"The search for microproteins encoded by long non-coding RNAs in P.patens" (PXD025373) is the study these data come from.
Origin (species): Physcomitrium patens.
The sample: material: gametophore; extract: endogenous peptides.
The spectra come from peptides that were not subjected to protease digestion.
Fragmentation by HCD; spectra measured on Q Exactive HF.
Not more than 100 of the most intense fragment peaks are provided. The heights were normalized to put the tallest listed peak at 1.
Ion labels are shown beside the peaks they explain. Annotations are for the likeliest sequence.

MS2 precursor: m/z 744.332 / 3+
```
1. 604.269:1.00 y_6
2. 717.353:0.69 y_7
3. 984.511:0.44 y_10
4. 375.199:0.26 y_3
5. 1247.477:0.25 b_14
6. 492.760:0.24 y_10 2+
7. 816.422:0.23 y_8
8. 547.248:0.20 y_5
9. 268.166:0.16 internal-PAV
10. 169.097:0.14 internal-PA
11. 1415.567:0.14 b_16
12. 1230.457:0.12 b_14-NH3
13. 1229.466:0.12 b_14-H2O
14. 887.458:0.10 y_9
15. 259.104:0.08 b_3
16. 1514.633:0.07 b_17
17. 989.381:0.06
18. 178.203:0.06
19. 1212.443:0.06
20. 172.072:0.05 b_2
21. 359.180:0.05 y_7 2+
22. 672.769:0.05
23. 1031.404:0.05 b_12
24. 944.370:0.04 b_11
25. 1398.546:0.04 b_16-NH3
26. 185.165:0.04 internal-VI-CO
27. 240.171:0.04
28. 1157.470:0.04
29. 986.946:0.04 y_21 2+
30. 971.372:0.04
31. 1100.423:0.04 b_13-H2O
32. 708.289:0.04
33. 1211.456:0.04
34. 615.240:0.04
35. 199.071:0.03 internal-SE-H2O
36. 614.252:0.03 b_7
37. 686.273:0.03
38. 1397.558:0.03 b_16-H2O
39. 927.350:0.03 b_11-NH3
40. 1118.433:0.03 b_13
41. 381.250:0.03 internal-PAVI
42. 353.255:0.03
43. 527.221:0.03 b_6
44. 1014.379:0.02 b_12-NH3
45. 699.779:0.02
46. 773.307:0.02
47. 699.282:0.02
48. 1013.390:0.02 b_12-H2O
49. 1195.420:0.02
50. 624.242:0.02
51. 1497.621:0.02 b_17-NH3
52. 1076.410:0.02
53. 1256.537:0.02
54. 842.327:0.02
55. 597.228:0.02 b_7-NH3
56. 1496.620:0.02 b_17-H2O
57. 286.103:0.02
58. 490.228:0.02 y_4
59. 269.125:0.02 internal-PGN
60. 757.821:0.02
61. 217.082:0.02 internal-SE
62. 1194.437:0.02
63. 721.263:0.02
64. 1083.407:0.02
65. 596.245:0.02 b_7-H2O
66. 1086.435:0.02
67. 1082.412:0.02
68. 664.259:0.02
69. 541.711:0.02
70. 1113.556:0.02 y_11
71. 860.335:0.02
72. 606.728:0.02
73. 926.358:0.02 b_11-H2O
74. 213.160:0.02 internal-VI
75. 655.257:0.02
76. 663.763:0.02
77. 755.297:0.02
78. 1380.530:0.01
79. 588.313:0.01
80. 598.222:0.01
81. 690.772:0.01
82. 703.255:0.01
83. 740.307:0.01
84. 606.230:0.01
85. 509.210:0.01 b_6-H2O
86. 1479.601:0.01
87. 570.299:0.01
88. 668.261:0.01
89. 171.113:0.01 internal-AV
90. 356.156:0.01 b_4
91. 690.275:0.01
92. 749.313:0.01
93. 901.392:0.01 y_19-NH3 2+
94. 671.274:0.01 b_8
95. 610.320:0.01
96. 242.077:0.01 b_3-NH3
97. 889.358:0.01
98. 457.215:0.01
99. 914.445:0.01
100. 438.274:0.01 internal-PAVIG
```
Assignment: GNSPGNSGGSESSEPAVIGGDARE - 99%
Matched intensity: 82%
Protein match: Uncharacterized protein (LOC112274375, A0A2K1IRI1)
Protein positions: 177-200